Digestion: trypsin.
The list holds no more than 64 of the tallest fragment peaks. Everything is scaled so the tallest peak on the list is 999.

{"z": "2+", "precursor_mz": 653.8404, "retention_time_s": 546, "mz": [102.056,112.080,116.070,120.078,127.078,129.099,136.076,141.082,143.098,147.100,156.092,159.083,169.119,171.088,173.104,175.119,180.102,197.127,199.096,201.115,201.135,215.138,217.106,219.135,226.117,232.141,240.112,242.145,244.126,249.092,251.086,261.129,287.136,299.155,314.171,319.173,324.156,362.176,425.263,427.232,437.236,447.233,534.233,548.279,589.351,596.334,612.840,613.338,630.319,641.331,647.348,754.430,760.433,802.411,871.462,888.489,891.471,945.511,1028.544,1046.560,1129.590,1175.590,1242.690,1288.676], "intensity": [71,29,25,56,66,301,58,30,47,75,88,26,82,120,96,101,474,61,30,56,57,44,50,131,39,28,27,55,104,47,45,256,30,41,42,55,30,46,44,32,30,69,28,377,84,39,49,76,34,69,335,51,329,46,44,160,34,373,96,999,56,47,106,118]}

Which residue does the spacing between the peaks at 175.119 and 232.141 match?
Subtraction gives 57.022, which matches the residue mass of glycine (G) (57.021).

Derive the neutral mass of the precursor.
That works out to 1305.666 Da: (m/z − 1.00728) × 2.

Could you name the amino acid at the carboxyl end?
Arginine (R)

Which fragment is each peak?
175.119 y1 +R
232.141 y2 +G
319.173 y3 +S
447.233 y4 +Q
548.279 y5 +T
647.348 y6 +V
760.433 y7 +L
888.489 y8 +Q
945.511 y9 +G
1046.560 y10 +T
261.129 b2 +IM(+15.99)
362.176 b3 +T
630.319 y6-NH3
871.462 y8-NH3
1028.544 y10-H2O
1129.590 y11-CH4SO
1175.590 y11-H2O
197.127 b2-CH4SO
249.092 internal M(+15.99)T
287.136 internal TGQ

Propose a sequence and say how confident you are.
IM(+15.99)TGQLVTQSGR
Confidence: 99%

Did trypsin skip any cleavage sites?
It has none.

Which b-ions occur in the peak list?
b2 and b3.